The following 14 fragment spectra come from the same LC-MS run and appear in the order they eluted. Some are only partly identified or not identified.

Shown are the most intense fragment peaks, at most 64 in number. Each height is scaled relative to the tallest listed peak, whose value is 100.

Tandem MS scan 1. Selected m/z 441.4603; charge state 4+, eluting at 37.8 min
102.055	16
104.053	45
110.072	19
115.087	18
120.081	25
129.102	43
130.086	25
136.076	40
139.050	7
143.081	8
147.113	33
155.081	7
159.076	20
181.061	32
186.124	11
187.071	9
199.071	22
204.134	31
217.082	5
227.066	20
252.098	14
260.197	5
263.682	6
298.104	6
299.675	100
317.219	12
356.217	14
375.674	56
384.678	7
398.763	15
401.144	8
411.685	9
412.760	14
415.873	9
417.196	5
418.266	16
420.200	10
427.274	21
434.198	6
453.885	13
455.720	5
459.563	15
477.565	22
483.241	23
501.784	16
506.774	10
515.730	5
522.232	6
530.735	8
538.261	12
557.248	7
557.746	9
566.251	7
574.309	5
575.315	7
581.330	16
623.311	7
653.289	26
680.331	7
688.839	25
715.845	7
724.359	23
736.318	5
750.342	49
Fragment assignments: 147.113 y1, 204.134 y2, 317.219 y3, 418.266 y4, 581.330 y5, 688.839 y12++, 459.563 y12+++, 724.359 y13++, 483.241 y13+++, 129.102 y1-H2O, 130.086 y1-NH3, 186.124 y2-H2O, 574.309 y10-H2O++, 680.331 y12-NH3++, 715.845 y13-NH3++, 227.066 b2-H2O, 298.104 b3-H2O, 102.055 a1, 217.082 a2, 110.072 imm(H), 136.076 imm(Y)
Interpretation: EDAAN[Ammonia-loss]NYARGHYTIGK 35%; or EDAANN[Ammonia-loss]YARGHYTIGK 35%
The site of the modification is ambiguous.

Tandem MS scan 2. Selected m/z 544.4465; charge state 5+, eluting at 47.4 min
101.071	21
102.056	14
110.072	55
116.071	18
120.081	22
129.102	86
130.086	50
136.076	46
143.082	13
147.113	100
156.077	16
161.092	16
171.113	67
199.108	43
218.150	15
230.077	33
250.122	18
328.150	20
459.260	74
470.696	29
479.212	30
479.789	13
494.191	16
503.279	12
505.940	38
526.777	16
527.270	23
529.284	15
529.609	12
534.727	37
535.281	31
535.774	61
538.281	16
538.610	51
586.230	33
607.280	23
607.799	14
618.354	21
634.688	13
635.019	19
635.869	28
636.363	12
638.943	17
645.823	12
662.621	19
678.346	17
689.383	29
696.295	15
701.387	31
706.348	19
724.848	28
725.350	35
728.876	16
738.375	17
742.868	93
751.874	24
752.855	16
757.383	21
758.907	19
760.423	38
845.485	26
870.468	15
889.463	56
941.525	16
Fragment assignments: 147.113 y1, 250.122 y2, 494.191 y4, 607.280 y5, 706.348 y6, 607.799 y11++, 724.848 y13++, 470.696 b8++, 534.727 b9++, 586.230 b10++, 129.102 y1-H2O, 130.086 y1-NH3, 101.071 imm(Q), 102.056 imm(E), 110.072 imm(H), 136.076 imm(Y), 725.350 y13++ isotope
Interpretation: N[Deamidated]HRESNSNQCVYAAHNSVVIDECK 40%; or NHRESN[Deamidated]SNQCVYAAHNSVVIDECK 25%; or NHRESNSN[Deamidated]QCVYAAHNSVVIDECK 20%
The site of the modification is ambiguous.

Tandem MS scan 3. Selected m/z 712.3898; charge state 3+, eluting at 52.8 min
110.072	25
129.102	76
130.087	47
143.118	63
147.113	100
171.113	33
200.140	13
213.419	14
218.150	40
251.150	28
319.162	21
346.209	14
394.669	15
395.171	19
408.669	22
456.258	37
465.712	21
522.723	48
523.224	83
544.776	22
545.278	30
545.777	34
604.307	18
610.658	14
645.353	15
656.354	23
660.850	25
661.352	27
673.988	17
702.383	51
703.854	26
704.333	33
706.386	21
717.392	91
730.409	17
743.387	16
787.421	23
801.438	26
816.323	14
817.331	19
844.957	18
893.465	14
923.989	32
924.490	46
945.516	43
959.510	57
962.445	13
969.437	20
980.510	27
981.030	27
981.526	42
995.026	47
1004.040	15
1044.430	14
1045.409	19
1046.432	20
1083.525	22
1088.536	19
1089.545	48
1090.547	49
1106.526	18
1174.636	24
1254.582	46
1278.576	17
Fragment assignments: 147.113 y1, 218.150 y2, 346.209 y4, 702.383 y8, 604.307 b11++, 660.850 b12++, 717.392 b13++, 801.438 b15++, 844.957 b16++, 923.989 b18++, 959.510 b19++, 995.026 b20++, 129.102 y1-H2O, 130.087 y1-NH3, 200.140 y2-H2O, 706.386 precursor-H2O+++, 661.352 b12++ isotope, 924.490 b18++ isotope
Interpretation: LWRD[Dehydrated]GRGAAQNIIPASTGAAK 35%

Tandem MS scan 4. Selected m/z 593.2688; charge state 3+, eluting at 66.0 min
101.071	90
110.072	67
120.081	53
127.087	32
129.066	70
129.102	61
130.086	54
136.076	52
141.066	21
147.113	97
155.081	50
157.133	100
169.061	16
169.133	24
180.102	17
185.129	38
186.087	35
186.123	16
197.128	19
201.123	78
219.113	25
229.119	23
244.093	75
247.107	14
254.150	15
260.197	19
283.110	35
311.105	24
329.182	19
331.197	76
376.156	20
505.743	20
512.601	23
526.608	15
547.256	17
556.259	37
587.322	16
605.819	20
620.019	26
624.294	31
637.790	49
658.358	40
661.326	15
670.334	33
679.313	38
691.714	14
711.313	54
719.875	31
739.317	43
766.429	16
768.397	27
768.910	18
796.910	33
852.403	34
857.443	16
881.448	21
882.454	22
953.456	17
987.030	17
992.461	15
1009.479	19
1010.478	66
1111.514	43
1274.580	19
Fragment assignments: 147.113 y1, 624.294 y4, 739.317 y5, 852.403 y6, 953.456 y7, 1010.478 y8, 505.743 y8++, 1111.514 y9, 556.259 y9++, 1274.580 y10, 637.790 y10++, 711.313 y11++, 129.066 b2, 244.093 b3, 129.102 y1-H2O, 130.086 y1-NH3, 992.461 y8-H2O, 547.256 y9-H2O++, 679.313 y11-CH4SO++, 101.071 a2, 376.156 int DIM[Oxidation], 136.076 imm(Y)
Interpretation: GADIM[Oxidation]YTGTLDCW[Dioxidation]RK 45%; or GADIM[Oxidation]YTGTLDC[Dioxidation]WRK 40%
The site of the modification is ambiguous.

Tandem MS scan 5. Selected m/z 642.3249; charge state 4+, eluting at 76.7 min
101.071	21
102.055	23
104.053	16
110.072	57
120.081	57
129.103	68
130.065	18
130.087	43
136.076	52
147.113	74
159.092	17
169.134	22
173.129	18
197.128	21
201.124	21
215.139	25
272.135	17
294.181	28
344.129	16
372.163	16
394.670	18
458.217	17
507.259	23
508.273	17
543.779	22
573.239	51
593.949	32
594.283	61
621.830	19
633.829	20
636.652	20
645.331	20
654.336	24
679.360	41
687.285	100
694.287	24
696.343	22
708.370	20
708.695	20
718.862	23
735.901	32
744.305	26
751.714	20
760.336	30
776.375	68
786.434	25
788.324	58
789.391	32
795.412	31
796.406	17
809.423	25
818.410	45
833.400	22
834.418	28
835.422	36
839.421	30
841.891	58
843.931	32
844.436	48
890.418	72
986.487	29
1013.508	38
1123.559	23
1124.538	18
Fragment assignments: 147.113 y1, 1013.508 y8, 507.259 y8++, 633.829 y11++, 696.343 b7, 795.412 b8, 129.103 y1-H2O, 130.087 y1-NH3, 101.071 imm(Q), 102.055 imm(E), 120.081 imm(F), 136.076 imm(Y)
Interpretation: AN[Ammonia-loss]SVRNAVTQEFGPVPDTARYYK 20%; or ANSVRN[Ammonia-loss]AVTQEFGPVPDTARYYK 20%
The site of the modification is ambiguous.

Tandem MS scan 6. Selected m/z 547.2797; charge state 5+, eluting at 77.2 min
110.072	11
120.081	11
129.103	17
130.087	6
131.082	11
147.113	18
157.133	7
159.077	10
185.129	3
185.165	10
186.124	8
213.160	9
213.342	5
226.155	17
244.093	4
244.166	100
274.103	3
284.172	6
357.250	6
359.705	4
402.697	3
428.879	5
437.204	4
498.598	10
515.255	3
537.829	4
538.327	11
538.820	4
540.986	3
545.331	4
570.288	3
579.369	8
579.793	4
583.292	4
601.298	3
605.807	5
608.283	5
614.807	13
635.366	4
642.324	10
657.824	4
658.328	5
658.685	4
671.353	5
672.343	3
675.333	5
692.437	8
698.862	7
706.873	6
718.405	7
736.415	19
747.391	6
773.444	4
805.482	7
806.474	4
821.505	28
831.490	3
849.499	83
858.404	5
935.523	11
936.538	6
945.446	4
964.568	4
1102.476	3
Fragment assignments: 147.113 y1, 284.172 y2, 614.807 y10++, 671.353 y11++, 706.873 y12++, 402.697 b7++, 129.103 y1-H2O, 130.087 y1-NH3, 570.288 y9-H2O++, 605.807 y10-H2O++, 601.298 b11-H2O++, 110.072 imm(H)
Interpretation: VQRAVCM[Oxidation]LSNTTAIAEAW[Dioxidation]ARLDHK 35%

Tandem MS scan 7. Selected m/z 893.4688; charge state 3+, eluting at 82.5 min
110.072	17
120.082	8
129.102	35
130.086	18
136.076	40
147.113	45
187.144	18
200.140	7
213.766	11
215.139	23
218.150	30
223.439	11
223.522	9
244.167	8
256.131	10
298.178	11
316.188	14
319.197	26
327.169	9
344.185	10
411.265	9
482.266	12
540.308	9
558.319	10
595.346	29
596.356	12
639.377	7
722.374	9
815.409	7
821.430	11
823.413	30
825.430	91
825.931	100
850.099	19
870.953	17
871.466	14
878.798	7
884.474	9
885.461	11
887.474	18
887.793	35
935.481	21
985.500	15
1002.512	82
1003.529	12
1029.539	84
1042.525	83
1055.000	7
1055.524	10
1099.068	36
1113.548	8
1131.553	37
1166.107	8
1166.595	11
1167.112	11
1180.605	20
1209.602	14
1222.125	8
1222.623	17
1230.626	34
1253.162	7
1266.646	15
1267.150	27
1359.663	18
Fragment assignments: 147.113 y1, 218.150 y2, 319.197 y3, 482.266 y4, 595.346 y5, 298.178 y5++, 825.430 y15++, 1029.539 b8, 722.374 b12++, 821.430 b14++, 870.953 b15++, 935.481 b16++, 1042.525 b18++, 1099.068 b19++, 1180.605 b20++, 1266.646 b22++, 129.102 y1-H2O, 130.086 y1-NH3, 200.140 y2-H2O, 1222.125 b21-H2O++, 1222.623 b21-NH3++, 887.474 precursor-H2O+++, 887.793 precursor-NH3+++, 136.076 imm(Y), 825.931 y15++ isotope, 1267.150 b22++ isotope
Interpretation: IW[Dioxidation]AREILDSRGNPTVEVDLYTAK 35%

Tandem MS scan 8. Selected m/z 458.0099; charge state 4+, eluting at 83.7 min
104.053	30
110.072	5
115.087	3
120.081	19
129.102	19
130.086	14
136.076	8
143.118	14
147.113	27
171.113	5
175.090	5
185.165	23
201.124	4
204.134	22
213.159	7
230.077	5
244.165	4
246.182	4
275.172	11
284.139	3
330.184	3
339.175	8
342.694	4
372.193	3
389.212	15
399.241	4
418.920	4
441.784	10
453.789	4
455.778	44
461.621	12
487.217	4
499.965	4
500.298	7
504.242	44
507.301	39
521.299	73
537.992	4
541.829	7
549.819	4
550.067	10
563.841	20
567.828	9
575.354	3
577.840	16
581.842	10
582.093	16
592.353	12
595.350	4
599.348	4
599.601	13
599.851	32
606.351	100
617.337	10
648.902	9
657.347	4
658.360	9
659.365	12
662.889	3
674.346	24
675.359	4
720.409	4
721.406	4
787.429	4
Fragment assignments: 147.113 y1, 204.134 y2, 275.172 y3, 389.212 y4, 504.242 y5, 674.346 y7, 787.429 y8, 342.694 b5++, 399.241 b6++, 455.778 b7++, 521.299 b8++, 577.840 b9++, 606.351 b10++, 662.889 b11++, 720.409 b12++, 129.102 y1-H2O, 130.086 y1-NH3, 372.193 y4-NH3, 487.217 y5-NH3, 143.118 int LG-CO, 171.113 int LG, 230.077 int DN, 104.053 imm(M)
Interpretation: ERELRLLMLGLDNAGK as its M+1 isotope 99%

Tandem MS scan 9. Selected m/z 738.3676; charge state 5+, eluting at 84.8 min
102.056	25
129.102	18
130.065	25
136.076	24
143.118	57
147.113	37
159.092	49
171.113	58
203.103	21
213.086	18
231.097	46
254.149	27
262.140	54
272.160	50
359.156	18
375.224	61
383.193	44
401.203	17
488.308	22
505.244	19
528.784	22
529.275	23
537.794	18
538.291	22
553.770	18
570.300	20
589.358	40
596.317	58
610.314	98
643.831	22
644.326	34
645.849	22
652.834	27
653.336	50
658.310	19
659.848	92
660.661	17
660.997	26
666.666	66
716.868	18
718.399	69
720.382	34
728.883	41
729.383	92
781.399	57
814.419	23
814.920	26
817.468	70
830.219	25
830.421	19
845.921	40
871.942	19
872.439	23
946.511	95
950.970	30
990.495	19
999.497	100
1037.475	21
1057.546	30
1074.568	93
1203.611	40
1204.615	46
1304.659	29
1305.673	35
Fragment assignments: 147.113 y1, 570.300 y5, 814.419 y14++, 871.942 y15++, 950.970 y17++, 999.497 y18++, 666.666 y18+++, 505.244 b10++, 553.770 b11++, 610.314 b12++, 659.848 b13++, 781.399 b15++, 845.921 b16++, 129.102 y1-H2O, 990.495 y18-H2O++, 102.056 imm(E), 136.076 imm(Y), 159.092 imm(W), 814.920 y14++ isotope, 872.439 y15++ isotope
Interpretation: SGARVDHQTGPIVWGEPGTN[Deamidated]GQHAFYQLIHQGTK 90%

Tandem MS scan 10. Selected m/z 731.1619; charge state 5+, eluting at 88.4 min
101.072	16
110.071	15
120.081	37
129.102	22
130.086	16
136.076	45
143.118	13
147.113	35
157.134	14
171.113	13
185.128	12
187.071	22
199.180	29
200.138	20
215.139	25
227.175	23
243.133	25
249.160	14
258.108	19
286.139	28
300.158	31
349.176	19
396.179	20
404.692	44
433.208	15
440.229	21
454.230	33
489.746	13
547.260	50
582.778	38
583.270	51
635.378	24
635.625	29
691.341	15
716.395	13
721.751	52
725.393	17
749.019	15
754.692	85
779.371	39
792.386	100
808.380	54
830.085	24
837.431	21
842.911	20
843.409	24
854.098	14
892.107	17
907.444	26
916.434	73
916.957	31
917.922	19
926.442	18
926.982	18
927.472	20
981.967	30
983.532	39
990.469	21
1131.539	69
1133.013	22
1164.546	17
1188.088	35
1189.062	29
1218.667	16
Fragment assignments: 147.113 y1, 691.341 y6, 792.386 y13++, 842.911 y14++, 916.434 y15++, 981.967 y16++, 1131.539 y19++, 754.692 y19+++, 1188.088 y20++, 830.085 y21+++, 892.107 y23+++, 583.270 b5, 808.380 b7, 404.692 b7++, 907.444 b8, 454.230 b8++, 489.746 b9++, 547.260 b10++, 1164.546 b11, 582.778 b11++, 129.102 y1-H2O, 130.086 y1-NH3, 396.179 b7-NH3++, 200.138 a2, 143.118 int VA-CO, 157.134 int AI-CO, 171.113 int VA, 185.128 int AI, 187.071 int AD, 199.180 int IL-CO, 227.175 int IL, 258.108 int ADA, 286.139 int VAD, 300.158 int DAI, 101.072 imm(Q), 110.071 imm(H), 120.081 imm(F), 136.076 imm(Y), 843.409 y14++ isotope
Interpretation: NLM[Oxidation]HAPQVADAILGNQMFTHYDRAHIAQLCEK 75%; or NLMH[Oxidation]APQVADAILGNQMFTHYDRAHIAQLCEK 15%
The site of the modification is ambiguous.

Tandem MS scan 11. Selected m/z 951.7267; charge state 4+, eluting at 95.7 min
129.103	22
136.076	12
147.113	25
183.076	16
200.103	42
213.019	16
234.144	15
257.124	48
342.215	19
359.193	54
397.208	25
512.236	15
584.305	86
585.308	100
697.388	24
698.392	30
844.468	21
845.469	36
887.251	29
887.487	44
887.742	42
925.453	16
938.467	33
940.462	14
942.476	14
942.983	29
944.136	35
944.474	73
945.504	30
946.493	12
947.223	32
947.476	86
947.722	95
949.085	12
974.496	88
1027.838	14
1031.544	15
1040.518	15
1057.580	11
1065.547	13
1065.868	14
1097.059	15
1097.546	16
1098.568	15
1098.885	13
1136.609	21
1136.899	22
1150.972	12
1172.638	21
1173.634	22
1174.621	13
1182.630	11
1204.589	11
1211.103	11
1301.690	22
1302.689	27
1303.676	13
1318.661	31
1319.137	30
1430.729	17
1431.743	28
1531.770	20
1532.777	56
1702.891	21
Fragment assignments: 147.113 y1, 234.144 y2, 397.208 y3, 512.236 y4, 1031.544 y9, 974.496 b8, 940.462 b15++, 1040.518 b17++, 1097.546 b18++, 1211.103 b20++, 1318.661 b22++, 944.136 b24+++, 129.103 y1-H2O, 1531.770 b26-H2O++, 947.223 precursor-H2O++++, 947.476 precursor-NH3++++, 136.076 imm(Y), 944.474 b24+++ isotope, 947.722 precursor-NH3++++ isotope
Interpretation: LRELFEADPERFN[Deamidated]NFSLNLNTNHGHILVDYSK 45%; or LRELFEADPERFNN[Deamidated]FSLNLNTNHGHILVDYSK 40%
The site of the modification is ambiguous.

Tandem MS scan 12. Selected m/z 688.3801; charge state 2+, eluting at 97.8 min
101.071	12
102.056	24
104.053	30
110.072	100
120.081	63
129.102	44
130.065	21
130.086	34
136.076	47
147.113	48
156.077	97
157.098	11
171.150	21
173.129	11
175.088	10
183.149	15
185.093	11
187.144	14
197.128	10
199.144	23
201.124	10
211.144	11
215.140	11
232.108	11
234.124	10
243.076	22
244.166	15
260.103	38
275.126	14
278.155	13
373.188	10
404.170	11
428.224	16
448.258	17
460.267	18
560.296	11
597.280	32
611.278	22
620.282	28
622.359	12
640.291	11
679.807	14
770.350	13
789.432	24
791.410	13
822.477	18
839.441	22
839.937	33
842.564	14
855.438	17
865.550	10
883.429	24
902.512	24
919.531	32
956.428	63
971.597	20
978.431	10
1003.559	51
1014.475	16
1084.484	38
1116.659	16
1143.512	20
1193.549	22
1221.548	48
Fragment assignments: 147.113 y1, 278.155 y2, 448.258 y4, 789.432 y7, 902.512 y8, 1003.559 y9, 1116.659 y10, 260.103 b2, 373.188 b3, 129.102 y1-H2O, 130.086 y1-NH3, 232.108 a2, 104.053 imm(M)
Interpretation: GW[Oxidation]LTINNIGIMK 40%

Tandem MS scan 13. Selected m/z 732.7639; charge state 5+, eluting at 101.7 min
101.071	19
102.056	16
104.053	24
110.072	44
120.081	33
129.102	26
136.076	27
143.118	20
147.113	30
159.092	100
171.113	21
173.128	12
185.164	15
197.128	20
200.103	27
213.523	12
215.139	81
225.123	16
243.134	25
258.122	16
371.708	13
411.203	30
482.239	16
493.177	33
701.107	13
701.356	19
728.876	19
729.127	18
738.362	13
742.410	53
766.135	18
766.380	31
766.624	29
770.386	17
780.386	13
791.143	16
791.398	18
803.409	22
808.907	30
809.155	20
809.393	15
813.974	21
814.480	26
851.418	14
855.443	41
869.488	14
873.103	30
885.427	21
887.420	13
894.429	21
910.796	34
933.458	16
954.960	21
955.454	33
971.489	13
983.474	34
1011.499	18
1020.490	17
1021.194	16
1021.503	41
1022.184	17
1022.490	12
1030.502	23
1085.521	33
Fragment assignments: 147.113 y1, 742.410 y6, 371.708 y6++, 780.386 y14++, 954.960 y17++, 1011.499 y18++, 983.474 y25+++, 243.134 b2, 129.102 y1-H2O, 225.123 b2-H2O, 411.203 b3-H2O, 482.239 b4-H2O, 1085.521 b18-H2O++, 102.056 a1, 215.139 a2, 101.071 imm(Q), 110.072 imm(H), 120.081 imm(F), 159.092 imm(W), 955.454 y17++ isotope
Interpretation: ELWAVLN[Deamidated]GWRQHFISFDSDRSGTVDPQELQK 45%

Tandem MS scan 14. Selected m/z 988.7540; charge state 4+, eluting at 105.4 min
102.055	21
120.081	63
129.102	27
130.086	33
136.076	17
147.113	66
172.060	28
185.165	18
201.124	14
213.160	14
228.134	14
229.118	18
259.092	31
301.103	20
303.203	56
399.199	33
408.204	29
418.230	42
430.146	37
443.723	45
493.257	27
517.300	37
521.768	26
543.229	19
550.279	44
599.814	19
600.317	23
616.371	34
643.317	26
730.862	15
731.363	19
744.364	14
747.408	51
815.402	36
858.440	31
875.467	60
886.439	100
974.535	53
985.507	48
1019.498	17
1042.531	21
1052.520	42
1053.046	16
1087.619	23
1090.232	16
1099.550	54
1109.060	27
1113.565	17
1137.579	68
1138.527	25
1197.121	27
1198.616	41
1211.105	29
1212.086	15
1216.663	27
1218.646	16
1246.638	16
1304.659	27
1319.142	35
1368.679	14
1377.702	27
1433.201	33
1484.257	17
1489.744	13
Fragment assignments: 147.113 y1, 303.203 y3, 418.230 y4, 517.300 y5, 616.371 y6, 747.408 y7, 875.467 y8, 974.535 y9, 1087.619 y10, 1216.663 y11, 1246.638 y23++, 1484.257 y28++, 643.317 b7, 744.364 b8, 815.402 b9, 408.204 b9++, 886.439 b10, 443.723 b10++, 985.507 b11, 493.257 b11++, 1042.531 b12, 521.768 b12++, 1099.550 b13, 550.279 b13++, 1198.616 b14, 599.814 b14++, 730.862 b16++, 1109.060 b23++, 1211.105 b25++, 1319.142 b27++, 1368.679 b28++, 1433.201 b29++, 1489.744 b30++, 129.102 y1-H2O, 130.086 y1-NH3, 858.440 y8-NH3, 600.317 y11-NH3++, 399.199 b9-H2O++, 185.165 int LV-CO, 201.124 int EV-CO, 213.160 int LV, 228.134 int VQ, 229.118 int EV, 102.055 imm(E), 120.081 imm(F), 731.363 b16++ isotope
Interpretation: RGTGGVDTAAVGGVFDVSN[Deamidated]ADRLGFSEVELVQMVVDGVK 90%

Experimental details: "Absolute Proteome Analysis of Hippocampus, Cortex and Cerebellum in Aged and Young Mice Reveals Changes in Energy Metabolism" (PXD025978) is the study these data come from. Sampled organism(s): Mus musculus. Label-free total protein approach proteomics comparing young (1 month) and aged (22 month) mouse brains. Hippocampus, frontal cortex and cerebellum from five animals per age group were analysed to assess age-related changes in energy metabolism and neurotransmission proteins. Brain regions lysed in SDS; MED FASP digestion with LysC then trypsin without cysteine alkylation; LC-MS/MS on Q Exactive HF; MaxQuant analysis with total protein approach quantification. Sample details: strain: C57BL/10J; extract: SDS lysate, MED FASP LysC and trypsin digest. Peptides were produced with trypsin as the protease. MS2 spectra: HCD, acquired on Q Exactive HF.